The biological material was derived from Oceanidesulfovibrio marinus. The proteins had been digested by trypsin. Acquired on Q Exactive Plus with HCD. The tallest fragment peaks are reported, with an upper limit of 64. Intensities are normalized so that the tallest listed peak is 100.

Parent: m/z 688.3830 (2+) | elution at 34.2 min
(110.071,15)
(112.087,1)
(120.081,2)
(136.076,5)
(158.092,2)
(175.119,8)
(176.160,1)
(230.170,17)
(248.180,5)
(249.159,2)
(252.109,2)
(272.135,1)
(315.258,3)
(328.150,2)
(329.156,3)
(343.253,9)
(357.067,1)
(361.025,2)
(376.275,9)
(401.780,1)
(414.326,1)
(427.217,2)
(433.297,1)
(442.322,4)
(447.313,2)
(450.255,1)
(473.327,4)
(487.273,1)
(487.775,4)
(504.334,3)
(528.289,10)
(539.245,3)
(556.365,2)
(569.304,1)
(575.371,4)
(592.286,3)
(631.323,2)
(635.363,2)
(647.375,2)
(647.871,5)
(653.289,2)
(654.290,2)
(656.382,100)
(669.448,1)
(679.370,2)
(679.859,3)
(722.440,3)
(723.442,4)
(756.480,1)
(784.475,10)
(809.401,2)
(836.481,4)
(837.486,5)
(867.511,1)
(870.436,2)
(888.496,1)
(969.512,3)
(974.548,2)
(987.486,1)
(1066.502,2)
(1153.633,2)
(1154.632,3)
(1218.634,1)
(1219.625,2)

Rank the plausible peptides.
1) [TMT6plex]-LVNLDM[Oxidation]VGNR, 99%

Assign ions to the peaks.
112.087: immonium R-NH3; 158.092: y(1)-NH3+; 175.119: y(1)+; 230.170: cleaved tag; 272.135: y(2)-NH3+; 315.258: a(1)+; 329.156: y(3)-NH3+; 343.253: b(1)+; 414.326: a(2)+; 442.322: b(2)+; 528.289: y(5)-CH4SO+; 556.365: b(3)+; 592.286: y(5)+; 656.382: prec-CH4SO++; 669.448: b(4)+; 679.370: prec-H2O++; 756.480: a(5)+; 784.475: b(5)+; 867.511: b(6)-CH4SO+; 870.436: y(8)-CH4SO+; 969.512: y(9)-CH4SO+

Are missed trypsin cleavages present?
Missed sites: 0.

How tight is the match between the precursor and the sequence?
The calculated m/z equals 688.3819; accordingly, the error equals +1.6 ppm.

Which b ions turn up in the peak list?
b1, b2, b3, b4 and b5.